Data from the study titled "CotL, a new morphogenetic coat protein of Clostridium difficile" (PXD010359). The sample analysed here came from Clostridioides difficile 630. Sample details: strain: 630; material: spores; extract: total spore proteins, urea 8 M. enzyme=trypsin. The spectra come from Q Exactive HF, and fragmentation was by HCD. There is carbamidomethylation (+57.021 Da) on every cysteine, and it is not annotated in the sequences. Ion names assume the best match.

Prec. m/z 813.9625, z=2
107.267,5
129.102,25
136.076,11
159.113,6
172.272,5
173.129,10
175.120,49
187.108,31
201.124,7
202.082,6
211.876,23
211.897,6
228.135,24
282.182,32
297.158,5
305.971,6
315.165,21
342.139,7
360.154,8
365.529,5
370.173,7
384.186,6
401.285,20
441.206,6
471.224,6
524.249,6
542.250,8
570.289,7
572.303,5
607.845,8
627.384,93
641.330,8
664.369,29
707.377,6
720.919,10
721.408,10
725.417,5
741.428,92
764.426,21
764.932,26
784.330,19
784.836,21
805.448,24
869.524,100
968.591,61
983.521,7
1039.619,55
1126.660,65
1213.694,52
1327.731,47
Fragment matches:
  159.113 a2
  173.129 int SI-CO
  175.120 y1
  187.108 b2
  201.124 int SI
  202.082 int NS
  228.135 int IN
  282.182 b3-H2O
  297.158 int SIN-H2O
  315.165 int SIN
  360.154 int NSSA
  401.285 y3
  570.289 b6-H2O
  627.384 y5
  641.330 b7-H2O
  664.369 y12²⁺
  720.919 y13²⁺
  741.428 y6
  764.426 y14²⁺
  764.932 y14²⁺ 13C
  805.448 prec-NH3²⁺
  869.524 y7
  968.591 y8
  983.521 b10-NH3
  1039.619 y9
  1126.660 y10
  1213.694 y11
  1327.731 y12
Peptide: VSINSSAVKNPELIR [99%]
Modified residues: none | Molecular formula: C70H123N21O23 | Precursor error: +0.2 ppm | Bonds covered: 12 of 14 | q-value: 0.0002 | Source protein: Imidazole glycerol phosphate synthase subunit HisF (hisF, Q18C74) | Organism: Clostridioides difficile | Measured neutral mass: 1625.910 Da | Order taken from the database: P11-E12